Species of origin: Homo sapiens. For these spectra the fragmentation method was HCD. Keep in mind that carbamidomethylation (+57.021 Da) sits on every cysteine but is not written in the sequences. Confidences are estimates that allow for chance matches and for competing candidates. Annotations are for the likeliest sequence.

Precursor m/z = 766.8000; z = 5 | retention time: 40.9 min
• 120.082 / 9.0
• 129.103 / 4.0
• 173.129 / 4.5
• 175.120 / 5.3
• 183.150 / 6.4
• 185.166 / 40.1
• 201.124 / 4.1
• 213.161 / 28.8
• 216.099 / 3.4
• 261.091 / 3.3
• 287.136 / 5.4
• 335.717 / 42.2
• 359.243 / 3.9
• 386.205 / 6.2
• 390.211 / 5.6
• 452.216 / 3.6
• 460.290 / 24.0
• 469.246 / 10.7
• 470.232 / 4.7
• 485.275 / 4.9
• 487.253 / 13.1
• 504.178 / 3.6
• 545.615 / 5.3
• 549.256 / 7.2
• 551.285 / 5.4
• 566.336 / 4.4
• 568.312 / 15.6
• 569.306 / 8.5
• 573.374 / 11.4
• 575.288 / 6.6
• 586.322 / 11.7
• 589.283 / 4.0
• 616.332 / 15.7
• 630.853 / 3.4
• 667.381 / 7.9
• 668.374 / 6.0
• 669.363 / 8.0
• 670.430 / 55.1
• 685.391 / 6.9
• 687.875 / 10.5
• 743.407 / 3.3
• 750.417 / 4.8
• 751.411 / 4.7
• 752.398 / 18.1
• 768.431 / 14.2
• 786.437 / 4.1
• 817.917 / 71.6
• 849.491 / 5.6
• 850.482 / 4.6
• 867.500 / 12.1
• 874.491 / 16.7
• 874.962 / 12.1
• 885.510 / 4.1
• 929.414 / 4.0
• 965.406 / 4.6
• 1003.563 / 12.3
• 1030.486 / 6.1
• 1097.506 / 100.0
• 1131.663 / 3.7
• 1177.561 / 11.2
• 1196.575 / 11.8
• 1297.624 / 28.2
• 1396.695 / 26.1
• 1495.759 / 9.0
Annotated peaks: y1 175.12, y3 390.21, y7 929.41, y9 1097.51, y9^2+ 549.26, y10 1196.58, y11 1297.62, y12 1396.70, y13 1495.76, b7 874.49, b4-H2O 469.25, internal TNA 287.14, internal VTNA 386.21, Imm-F 120.08
Match: (ac)-MVLTKMKEIAEAYLGKTVTNAVVTVPAYFNDSQR [90%]
Modified residues: acetylation on the N-terminus
Monoisotopic mass: 3828.9794 Da
Mass error: -4.1 ppm
Share of listed intensity explained: 30%
Backbone bonds with an ion: 9 of 33
From protein: Heat shock cognate 71 kDa protein (HSPA8, P11142)
Protein positions: 122-155